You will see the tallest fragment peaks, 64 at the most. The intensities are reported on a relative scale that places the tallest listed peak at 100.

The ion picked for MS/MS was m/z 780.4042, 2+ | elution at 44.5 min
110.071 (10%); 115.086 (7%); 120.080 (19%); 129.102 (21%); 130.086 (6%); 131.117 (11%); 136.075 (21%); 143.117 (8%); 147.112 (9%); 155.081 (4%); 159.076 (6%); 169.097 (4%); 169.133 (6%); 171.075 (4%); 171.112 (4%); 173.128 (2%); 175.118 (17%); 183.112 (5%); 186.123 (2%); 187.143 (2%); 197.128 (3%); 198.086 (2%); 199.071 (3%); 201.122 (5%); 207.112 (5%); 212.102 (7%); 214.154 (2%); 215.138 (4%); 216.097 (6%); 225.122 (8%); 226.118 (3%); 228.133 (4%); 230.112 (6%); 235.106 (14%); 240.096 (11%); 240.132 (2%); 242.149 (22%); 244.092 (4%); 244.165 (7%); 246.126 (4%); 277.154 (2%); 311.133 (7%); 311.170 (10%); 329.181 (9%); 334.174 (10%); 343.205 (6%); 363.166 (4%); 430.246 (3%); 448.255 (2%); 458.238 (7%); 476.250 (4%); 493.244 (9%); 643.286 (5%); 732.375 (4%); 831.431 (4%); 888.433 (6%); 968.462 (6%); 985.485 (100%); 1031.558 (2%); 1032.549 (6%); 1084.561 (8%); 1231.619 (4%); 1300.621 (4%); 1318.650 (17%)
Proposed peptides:
1. LQSFVPGSC[+57.0215]QLPAR (prob. 0.99)
Mass error: +0.8 ppm
Cleavages seen: 7 of 13
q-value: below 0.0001
Protein's organism: Phaeodactylum tricornutum
Neutral mass: 1558.794 Da
Interpreted peaks: 120.080 (immonium F), 155.081 (internal PG), 169.097 (internal PA), 169.133 (internal VP-CO), 175.118 (y1), 197.128 (internal VP), 198.086 (internal QS-H2O), 207.112 (internal SF-CO), 214.154 (a2), 216.097 (internal QS), 225.122 (b2-NH3), 235.106 (internal SF), 242.149 (b2), 311.170 (b3-H2O), 329.181 (b3), 334.174 (internal SFV), 343.205 (y3), 363.166 (internal QSF), 448.255 (a4), 458.238 (b4-H2O), 476.250 (b4), 493.244 (y9^2+), 643.286 (internal PGSC[+57.0215]QL), 888.433 (y8), 968.462 (y9-NH3), 985.485 (y9), 1084.561 (y10), 1231.619 (y11), 1318.650 (y12)

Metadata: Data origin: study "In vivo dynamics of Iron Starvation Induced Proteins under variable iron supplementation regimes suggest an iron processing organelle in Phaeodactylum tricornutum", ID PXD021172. Organism of origin: Phaeodactylum tricornutum. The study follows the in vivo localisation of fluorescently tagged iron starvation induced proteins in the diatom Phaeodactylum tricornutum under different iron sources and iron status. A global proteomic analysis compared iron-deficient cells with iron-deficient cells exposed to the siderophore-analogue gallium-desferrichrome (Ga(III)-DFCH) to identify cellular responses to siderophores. Recorded for this sample: material: cells. The peptides result from digestion with trypsin. The instrument was Q Exactive Plus.